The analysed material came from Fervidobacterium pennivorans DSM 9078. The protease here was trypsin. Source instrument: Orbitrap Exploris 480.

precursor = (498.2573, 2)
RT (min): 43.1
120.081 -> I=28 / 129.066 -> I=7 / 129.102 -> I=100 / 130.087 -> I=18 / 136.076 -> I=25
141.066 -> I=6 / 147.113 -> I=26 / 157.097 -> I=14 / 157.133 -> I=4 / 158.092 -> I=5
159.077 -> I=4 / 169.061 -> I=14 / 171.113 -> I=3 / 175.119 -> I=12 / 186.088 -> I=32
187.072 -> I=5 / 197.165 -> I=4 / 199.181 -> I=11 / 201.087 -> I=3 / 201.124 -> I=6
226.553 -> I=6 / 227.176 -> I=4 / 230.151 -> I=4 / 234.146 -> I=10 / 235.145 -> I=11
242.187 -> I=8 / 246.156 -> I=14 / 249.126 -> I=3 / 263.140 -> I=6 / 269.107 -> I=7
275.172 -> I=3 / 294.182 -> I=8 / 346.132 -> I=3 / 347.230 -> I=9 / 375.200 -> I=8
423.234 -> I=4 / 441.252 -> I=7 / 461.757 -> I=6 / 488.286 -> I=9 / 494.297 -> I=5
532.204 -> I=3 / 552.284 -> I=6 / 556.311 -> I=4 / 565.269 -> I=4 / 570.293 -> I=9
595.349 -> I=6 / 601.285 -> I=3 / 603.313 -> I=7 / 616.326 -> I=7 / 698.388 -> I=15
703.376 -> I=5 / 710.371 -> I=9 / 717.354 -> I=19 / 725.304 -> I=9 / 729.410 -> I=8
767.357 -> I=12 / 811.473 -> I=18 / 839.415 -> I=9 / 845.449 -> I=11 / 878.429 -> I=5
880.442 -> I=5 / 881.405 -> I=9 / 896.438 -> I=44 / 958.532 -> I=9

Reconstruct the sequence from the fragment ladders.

At charge 2+, a precursor m/z of 498.2573 gives a neutral mass of 994.500 Da.

With water plus a proton (19.018) as the starting point, the y ladder from the C-terminus reads:
y1 147.113: +128.095 = K
y2 234.146: +87.033 = S
y3 347.230: +113.084 = L/I
y4 494.297: +147.067 = F
y5 595.349: +101.052 = T
y6 710.371: +115.022 = D
y7 839.415: +129.044 = E
y8 896.438: +57.023 = G
Last y -> MH+ (whole peptide): 99.07 = V

Answer: the peptide is VGEDTFLSK, with calculated mass 994.497 Da. Note that the steps do not separate L from I.

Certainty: 99%
Assigned peaks: 120.081: imm. F, 129.102: a2, 130.087: y1-17, 147.113: y1, 157.097: b2, 159.077: int(GE-28), 169.061: int(GE-18), 187.072: int(GE), 201.124: int(LS), 234.146: y2, 249.126: int(TF), 347.230: y3, 494.297: y4, 595.349: y5, 710.371: y6, 839.415: y7, 878.429: y8-18, 896.438: y8